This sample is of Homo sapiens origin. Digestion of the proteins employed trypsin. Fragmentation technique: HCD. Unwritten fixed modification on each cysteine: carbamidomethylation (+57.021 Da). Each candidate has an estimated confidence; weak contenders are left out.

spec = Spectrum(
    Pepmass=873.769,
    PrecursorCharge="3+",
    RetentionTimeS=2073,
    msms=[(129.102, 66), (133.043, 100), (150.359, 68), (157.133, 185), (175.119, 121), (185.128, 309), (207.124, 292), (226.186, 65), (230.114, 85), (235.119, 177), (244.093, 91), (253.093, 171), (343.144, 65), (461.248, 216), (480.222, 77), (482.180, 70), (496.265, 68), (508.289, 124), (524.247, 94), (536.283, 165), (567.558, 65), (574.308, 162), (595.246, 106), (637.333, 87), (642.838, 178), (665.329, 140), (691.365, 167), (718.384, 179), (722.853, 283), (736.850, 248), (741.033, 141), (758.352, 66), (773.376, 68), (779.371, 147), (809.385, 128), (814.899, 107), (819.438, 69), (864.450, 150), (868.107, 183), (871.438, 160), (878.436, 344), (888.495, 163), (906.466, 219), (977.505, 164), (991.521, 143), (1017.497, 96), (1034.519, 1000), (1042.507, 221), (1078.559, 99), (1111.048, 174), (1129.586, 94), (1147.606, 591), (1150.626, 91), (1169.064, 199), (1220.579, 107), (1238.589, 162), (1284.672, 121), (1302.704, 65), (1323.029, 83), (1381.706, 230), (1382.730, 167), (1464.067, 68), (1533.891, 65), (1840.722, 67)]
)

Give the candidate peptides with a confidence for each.
ALVDHENVISCPHLGASTKEAQSR, 99%

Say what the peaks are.
175.119 y1 +R, 461.248 y4 +AQS, 718.384 y6 +KE, 819.438 y7 +T, 906.466 y8 +S, 977.505 y9 +A, 1034.519 y10 +G, 1147.606 y11 +L, 574.308 y11²⁺, 1284.672 y12 +H, 642.838 y12²⁺, 1381.706 y13 +P, 691.365 y13²⁺, 814.899 y15²⁺ +SC, 871.438 y16²⁺ +I, 1042.507 y19²⁺ +ENV, 1111.048 y20²⁺ +H, 185.128 b2 +AL, 536.283 b5 +VDH, 665.329 b6 +E, 779.371 b7 +N, 878.436 b8 +V, 991.521 b9 +I, 496.265 b9²⁺, 1078.559 b10 +S, 1238.589 b11 +C, 736.850 b13²⁺ +PH, 1017.497 y10-NH3, 1129.586 y11-H2O, 1220.579 b11-H2O, 157.133 a2, 508.289 a5, 637.333 a6, 868.107 p-NH3³⁺, 207.124 internal PH-CO, 235.119 internal PH, 244.093 internal EN, 253.093 internal DH, 480.222 internal HENV, 482.180 internal SCPH, 133.043 imm(C(cam))

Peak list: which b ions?
b2, b5, b6, b7, b8, b9, b10, b11 and b13.

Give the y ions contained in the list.
y1, y4, y6, y7, y8, y9, y10, y11, y12, y13, y15, y16, y19 and y20.